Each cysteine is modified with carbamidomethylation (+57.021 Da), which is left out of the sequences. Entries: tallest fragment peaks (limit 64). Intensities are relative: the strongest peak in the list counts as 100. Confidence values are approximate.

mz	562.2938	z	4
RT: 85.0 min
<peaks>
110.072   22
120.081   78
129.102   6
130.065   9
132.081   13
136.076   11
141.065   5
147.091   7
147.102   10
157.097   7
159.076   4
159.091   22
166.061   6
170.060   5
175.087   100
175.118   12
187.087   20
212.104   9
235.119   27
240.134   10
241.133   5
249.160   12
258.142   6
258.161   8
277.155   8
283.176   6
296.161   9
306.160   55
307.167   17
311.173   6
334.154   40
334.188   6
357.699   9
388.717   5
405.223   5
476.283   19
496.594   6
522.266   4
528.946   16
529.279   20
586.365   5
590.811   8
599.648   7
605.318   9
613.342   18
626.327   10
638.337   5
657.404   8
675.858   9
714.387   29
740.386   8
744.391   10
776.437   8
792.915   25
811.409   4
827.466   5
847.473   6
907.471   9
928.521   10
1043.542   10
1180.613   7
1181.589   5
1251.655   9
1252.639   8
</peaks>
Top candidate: FWVGTAPHVAHDTITHSTLR (very strong)
Formula: C102H152N30O28 | Theoretical neutral mass: 2245.1392 Da | Backbone bonds with an ion: 14 of 19 | Source protein: Uncharacterized protein (CHLRE_01g015850v5, A8HPK6) | Position in protein: 224-243 | Organism: Chlamydomonas reinhardtii | Measured neutral mass: 2245.146 Da | Order not fixed by the main ion series: F1-W2, G4-A6, S17-L19
Labelled peaks: 110.072 immonium H, 120.081 immonium F, 129.102 int(VG-CO), 141.065 int(GT-H2O), 157.097 int(VG), 159.076 int(GT), 159.091 immonium W, 175.118 y1, 235.119 int(PH), 306.160 a2, 334.154 b2, 334.188 int(PHV), 357.699 y6^2, 405.223 a3, 476.283 y4, 496.594 y13^3, 528.946 y14^3, 529.279 y14^3 isotope, 590.811 y10^2, 605.318 y17^3, 613.342 y5, 626.327 y11^2, 638.337 y18^3, 675.858 y12^2, 714.387 y6, 744.391 y13^2, 792.915 y14^2, 827.466 y7, 907.471 y17^2, 928.521 y8, 1043.542 y9, 1180.613 y10, 1251.655 y11

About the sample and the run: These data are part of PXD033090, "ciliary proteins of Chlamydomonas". The sample derives from Chlamydomonas reinhardtii. Experimental condition: strain: 21gr (CC-1690, mt+); genotype: wild type; material: cilia. Peptides were produced with trypsin as the protease. The instrument in this experiment was Q Exactive HF; ions were fragmented by HCD.